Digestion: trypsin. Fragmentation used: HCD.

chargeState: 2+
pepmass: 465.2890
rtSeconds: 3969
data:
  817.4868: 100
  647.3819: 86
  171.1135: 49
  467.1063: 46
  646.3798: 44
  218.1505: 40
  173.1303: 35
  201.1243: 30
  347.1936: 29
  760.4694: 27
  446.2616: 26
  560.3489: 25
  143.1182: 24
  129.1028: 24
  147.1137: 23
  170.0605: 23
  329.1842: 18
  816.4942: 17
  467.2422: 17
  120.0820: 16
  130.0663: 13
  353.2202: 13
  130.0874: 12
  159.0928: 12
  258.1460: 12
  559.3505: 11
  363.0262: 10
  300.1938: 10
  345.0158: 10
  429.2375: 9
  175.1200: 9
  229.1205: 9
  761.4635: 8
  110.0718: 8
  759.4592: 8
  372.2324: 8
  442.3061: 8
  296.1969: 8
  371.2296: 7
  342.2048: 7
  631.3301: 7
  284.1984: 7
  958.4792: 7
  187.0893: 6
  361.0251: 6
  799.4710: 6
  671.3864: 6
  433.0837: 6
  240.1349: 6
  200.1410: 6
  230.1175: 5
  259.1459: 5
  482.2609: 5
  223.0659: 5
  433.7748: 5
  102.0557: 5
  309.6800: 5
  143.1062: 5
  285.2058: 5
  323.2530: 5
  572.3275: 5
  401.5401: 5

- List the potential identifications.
  LGLSLVEAK
Confidence: 99%
Lower-ranked matches: none

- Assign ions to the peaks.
  171.1135 b2+ | 646.3798 y6+ | 218.1505 y2+ | 201.1243 y2-NH3+ | 347.1936 y3+ | 446.2616 y4+ | 143.1182 a2+ | 129.1028 y1-H2O+ | 147.1137 y1+ | 329.1842 y3-H2O+ | 816.4942 y8+ | 353.2202 b4-H2O+ | 130.0874 y1-NH3+ | 258.1460 GLS internal | 559.3505 y5+ | 300.1938 SLV internal | 429.2375 y4-NH3+ | 759.4592 y7+ | 371.2296 b4+ | 342.2048 LVE internal | 284.1984 b3+ | 799.4710 y8-NH3+ | 240.1349 GLS-H2O internal | 200.1410 y2-H2O+ | 102.0557 E immonium

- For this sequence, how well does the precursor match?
  The m/z should be 465.2869 in theory, so the error is +4.4 ppm.

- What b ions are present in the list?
  b2, b3 and b4.

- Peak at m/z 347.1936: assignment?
  The peak at m/z 347.1936 is y3+: the last 3 residues (EAK), charge 1+.

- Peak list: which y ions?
  y1, y2, y3, y4, y5, y6, y7 and y8.